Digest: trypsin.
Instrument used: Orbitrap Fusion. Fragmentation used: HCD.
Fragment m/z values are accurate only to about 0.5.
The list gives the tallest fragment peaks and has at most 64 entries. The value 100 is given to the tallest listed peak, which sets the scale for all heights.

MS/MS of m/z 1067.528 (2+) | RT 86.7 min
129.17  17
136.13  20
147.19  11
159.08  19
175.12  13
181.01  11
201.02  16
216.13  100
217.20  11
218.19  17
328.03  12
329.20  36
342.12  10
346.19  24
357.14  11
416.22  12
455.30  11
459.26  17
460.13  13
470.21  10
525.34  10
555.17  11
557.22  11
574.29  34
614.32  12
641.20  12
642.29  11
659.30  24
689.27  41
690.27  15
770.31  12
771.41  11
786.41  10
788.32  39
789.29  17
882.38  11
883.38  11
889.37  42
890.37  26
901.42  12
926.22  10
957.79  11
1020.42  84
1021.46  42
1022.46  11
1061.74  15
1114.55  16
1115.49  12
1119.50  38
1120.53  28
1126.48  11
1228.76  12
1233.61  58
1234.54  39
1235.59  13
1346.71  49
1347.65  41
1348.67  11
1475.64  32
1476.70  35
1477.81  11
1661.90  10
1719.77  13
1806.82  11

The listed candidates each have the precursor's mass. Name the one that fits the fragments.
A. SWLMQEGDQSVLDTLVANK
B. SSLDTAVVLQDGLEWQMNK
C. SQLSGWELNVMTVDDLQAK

C
Matched ions (b and y): 1 for A, 3 for B and 20 for C.

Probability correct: 99%
Peak annotations: b2 216.13 | y9 1020.42 | y11 1233.61 | y12 1346.71 | y9 iso1 1021.46 | y8 889.37 | y6 689.27 | y12 iso1 1347.65 | y11 iso1 1234.54 | b7 or y7 788.32 | y10 1119.50 | b3 329.20 | y13 iso1 1476.70 | y5 574.29 | y13 1475.64 | y10 iso1 1120.53 | y8 iso1 890.37 | b6 659.30 | y3 346.19 | W immonium 159.08 | y1-H2O 129.17 | y4 459.26 | y2 218.19 | y2-NH3 201.02 | b10 1114.55 | y6 iso1 690.27 | b4 416.22 | b8 901.42 | b6-H2O 641.20 | b10 iso1 1115.49 | b7-H2O 770.31 | b5-H2O 455.30 | b8-H2O 883.38 | y5-NH3 557.22 | y1 147.19 | y14 1661.90